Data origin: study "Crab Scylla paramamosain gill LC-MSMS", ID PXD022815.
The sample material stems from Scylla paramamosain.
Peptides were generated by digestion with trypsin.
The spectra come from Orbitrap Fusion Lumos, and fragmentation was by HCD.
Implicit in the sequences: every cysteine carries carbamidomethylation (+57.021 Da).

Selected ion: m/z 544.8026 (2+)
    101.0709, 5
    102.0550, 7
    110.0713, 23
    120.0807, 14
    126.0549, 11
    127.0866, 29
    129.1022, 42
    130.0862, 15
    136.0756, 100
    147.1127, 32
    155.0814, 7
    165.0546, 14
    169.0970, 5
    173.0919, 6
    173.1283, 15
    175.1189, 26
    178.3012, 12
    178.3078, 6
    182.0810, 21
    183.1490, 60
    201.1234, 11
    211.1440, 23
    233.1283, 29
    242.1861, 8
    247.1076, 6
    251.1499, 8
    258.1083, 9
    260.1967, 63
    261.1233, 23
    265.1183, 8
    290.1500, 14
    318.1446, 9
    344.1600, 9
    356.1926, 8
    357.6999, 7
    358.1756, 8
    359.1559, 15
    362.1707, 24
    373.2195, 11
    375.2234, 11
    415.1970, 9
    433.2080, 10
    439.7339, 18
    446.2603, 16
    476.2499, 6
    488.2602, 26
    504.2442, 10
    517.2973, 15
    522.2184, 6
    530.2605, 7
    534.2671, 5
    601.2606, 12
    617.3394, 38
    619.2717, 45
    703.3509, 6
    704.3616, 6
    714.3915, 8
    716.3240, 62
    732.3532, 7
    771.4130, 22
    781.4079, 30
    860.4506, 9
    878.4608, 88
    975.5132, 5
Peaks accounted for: y1-H2O = 129.1022, y1-NH3 = 130.0862, Y immonium = 136.0756, y1 = 147.1127, internal-TA-H2O = 155.0814, internal-TA = 173.0919, a2 = 183.1490, b2 = 211.1440, internal-PY-CO = 233.1283, y2-H2O = 242.1861, internal-YT-H2O = 247.1076, internal-AAD = 258.1083, y2 = 260.1967, internal-PY = 261.1233, internal-YT = 265.1183, internal-PYT-H2O = 344.1600, internal-PPY = 358.1756, internal-TAAD = 359.1559, internal-PYT = 362.1707, y3 = 375.2234, internal-PYTA = 433.2080, y8^2+ = 439.7339, y4 = 446.2603, y9^2+ = 488.2602, internal-PYTAA = 504.2442, y5 = 517.2973, internal-PPYTA = 530.2605, internal-PYTAAD = 619.2717, y7 = 781.4079, y8-H2O = 860.4506, y8 = 878.4608, y9 = 975.5132
Putative peptide: LPPYTAADLK
ID confidence: very high, 99%
Chemical formula: C51H81N11O15
Precursor error: -0.7 ppm
Bond coverage: 8 of 9
Order not fixed by the main ion series: Y4-T5